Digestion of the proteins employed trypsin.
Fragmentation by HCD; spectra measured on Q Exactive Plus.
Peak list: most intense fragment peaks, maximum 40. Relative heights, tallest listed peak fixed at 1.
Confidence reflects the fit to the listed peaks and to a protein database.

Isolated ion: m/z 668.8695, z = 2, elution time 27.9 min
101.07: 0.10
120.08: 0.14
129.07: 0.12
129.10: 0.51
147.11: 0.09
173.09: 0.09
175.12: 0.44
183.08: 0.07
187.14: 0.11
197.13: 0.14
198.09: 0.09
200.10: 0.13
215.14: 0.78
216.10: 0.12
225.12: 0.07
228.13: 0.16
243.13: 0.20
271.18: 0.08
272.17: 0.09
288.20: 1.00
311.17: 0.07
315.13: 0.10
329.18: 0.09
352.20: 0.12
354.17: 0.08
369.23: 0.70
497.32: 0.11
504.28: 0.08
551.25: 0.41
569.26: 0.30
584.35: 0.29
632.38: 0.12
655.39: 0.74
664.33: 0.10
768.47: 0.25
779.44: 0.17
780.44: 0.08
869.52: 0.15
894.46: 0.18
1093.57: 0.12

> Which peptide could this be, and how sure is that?
(-17.03)-QELNTIASKPPR (98%)

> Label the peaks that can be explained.
101.07: Imm-Q
175.12: y1
187.14: internal TI-CO
197.13: internal TI-H2O
198.09: internal NT-H2O
215.14: internal TI
216.10: internal NT
228.13: internal LN
272.17: y2
311.17: internal LNT-H2O
329.18: internal LNT
352.20: y3-NH3
354.17: b3
369.23: y3
497.32: y4
551.25: b5-H2O
569.26: b5
584.35: y5
655.39: y6
664.33: b6-H2O
768.47: y7
869.52: y8
Probable co-eluting peptide: EIAQDFKTDLR, charge 2, m/z 668.35; its peaks: b2 243.13, y2 288.20, y4 504.28, y5 632.38, y6 779.44, y7 894.46, y9 1093.57